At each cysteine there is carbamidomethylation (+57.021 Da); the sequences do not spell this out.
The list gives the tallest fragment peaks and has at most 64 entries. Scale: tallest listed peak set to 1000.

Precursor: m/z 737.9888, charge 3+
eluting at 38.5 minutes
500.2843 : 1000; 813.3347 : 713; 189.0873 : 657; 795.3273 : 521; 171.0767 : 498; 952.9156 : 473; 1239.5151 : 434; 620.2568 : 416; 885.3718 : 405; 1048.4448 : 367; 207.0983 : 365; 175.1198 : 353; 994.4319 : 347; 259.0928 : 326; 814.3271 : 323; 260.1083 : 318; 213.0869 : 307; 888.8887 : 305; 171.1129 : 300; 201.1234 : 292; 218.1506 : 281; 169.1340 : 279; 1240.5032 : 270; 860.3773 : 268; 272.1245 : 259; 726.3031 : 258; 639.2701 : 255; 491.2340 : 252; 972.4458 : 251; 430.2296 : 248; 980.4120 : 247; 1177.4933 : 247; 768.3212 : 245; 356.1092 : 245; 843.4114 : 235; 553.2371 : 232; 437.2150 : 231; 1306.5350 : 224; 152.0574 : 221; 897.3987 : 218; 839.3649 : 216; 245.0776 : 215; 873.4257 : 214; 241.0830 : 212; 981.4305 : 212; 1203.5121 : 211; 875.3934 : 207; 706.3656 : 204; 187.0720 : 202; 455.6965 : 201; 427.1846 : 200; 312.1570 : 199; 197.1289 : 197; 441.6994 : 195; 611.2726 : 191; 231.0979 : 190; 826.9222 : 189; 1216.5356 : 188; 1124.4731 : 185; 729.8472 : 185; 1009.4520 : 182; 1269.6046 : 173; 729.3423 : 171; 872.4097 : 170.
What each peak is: 189.0873 y2-H2O; 207.0983 y2; 260.1083 b2; 272.1245 internal-SSP; 312.1570 internal-PVD; 427.1846 internal-PVDD; 455.6965 b8++; 611.2726 a5; 620.2568 b11++; 639.2701 b5; 726.3031 b6; 795.3273 b7-H2O; 813.3347 b7; 860.3773 y8; 888.8887 b16++; 952.9156 b17++; 994.4319 b18-H2O++; 1009.4520 b9; 1048.4448 y19-NH3++; 1124.4731 b10; 1203.5121 y11; 1239.5151 b11
Candidates, best first:
* VCNQHSSPVDDIESHAQTST, almost certain
Molecular formula: C88H138N28O37S; Theoretical neutral mass: 2210.9498 Da; Precursor mass error: -2.4 ppm; Cleavages seen: 12 of 19; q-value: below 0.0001; Observed mass: 2210.945 Da; Order not shown by the fragments: V1-C2, N3-H5, E13-A16, S19-T20

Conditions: Sample organism: Homo sapiens. Urea denaturation and sonication, DTT reduction, iodoacetamide alkylation, LysC/trypsin overnight digestion, C18 StageTip cleanup; label-free LC-MS/MS on Orbitrap instruments. Experimental condition: treatment: vehicle (DMSO); time: 7 h; method: label-free. Digest: trypsin. Fragmentation used: HCD.